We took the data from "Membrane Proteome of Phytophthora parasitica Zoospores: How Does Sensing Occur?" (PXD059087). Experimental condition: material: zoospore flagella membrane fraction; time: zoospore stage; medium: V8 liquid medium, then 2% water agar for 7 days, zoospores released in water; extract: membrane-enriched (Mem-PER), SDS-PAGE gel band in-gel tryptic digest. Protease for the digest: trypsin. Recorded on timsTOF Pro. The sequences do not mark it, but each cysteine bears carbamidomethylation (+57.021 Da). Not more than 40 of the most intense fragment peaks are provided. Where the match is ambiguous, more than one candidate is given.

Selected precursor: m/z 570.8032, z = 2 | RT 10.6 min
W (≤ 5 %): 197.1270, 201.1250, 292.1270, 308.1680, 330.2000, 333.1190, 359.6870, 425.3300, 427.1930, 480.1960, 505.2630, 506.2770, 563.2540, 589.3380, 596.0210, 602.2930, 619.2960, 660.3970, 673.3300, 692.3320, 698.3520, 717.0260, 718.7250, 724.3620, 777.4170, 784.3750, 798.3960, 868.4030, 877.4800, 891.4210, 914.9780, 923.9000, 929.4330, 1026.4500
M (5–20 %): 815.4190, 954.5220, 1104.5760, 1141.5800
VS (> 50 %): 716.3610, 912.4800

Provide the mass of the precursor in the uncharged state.
Neutral mass = 2 × (m/z − 1.00728) = 1139.592 Da.

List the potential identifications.
EVPVPNSSSPK
Confidence in the match: confident
Lower-ranked matches: n/a

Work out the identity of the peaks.
716.3610	y7
912.4800	y9
815.4190	y8
506.2770	y10 2+
698.3520	y7-H2O
619.2960	y6
201.1250	a2
798.3960	y8-NH3
505.2630	y5
197.1270	int. VP

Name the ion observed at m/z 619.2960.
m/z 619.2960: y6, the last 6 residues (NSSSPK), charge 1+.

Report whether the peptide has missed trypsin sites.
None were missed.

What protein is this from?
AGC/RSK/RSKP90 protein kinase (L914_20497, W2M6R1), residues 973 to 983 (not unique: other genes encoding it, 2).

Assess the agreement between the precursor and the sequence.
Using the theoretical m/z of 570.7984, one obtains an error of +8.4 ppm.